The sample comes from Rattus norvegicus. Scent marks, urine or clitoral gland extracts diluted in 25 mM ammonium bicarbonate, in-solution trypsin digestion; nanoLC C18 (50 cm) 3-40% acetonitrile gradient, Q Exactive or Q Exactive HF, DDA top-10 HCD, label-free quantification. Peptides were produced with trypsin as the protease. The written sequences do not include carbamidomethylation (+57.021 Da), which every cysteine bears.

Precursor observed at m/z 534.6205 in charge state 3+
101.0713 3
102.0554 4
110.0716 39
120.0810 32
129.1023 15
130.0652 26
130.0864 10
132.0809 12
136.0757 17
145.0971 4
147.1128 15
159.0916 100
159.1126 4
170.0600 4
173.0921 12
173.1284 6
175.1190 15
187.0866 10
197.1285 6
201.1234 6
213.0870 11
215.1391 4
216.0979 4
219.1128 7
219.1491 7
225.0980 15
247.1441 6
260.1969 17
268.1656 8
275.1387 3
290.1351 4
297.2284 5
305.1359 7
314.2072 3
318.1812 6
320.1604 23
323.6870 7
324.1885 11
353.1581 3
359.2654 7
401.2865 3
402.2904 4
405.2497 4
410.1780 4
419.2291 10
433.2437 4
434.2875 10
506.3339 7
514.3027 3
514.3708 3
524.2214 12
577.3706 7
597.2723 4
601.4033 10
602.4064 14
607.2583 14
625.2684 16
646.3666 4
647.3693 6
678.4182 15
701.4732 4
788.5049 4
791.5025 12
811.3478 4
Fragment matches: y1 +K at 147.1128, y2 +L at 260.1969, y3 +V at 359.2654, y4 +F at 506.3339, y5 +A at 577.3706, y6 +T at 678.4182, y7 +L at 791.5025, b2 +HS at 225.0980, b3 +Q at 353.1581, b4 +G at 410.1780, b5 +N at 524.2214, b6 +T at 625.2684, b7 +W at 811.3478, y1-H2O at 129.1023, y1-NH3 at 130.0864, b6-H2O at 607.2583, a6 at 597.2723, internal TA-CO at 145.0971, internal TA at 173.0921, internal LT-H2O at 197.1285, internal LT at 215.1391, internal SQ at 216.0979, internal AF at 219.1128, internal FV-CO at 219.1491, internal FV at 247.1441, internal AFV at 318.1812, internal TAF at 320.1604, internal TAFV at 419.2291, internal LTAF at 433.2437, imm Q at 101.0713, imm H at 110.0716, imm F at 120.0810, imm W at 159.0916
Interpretation: HSQGNTWLTAFVLK
Confidence: 0.99
Molecular formula: C74H112N20O20; Calculated mass: 1600.8362 Da; Explained intensity: 66%; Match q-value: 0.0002; Residues whose order the peaks leave open: H1-S2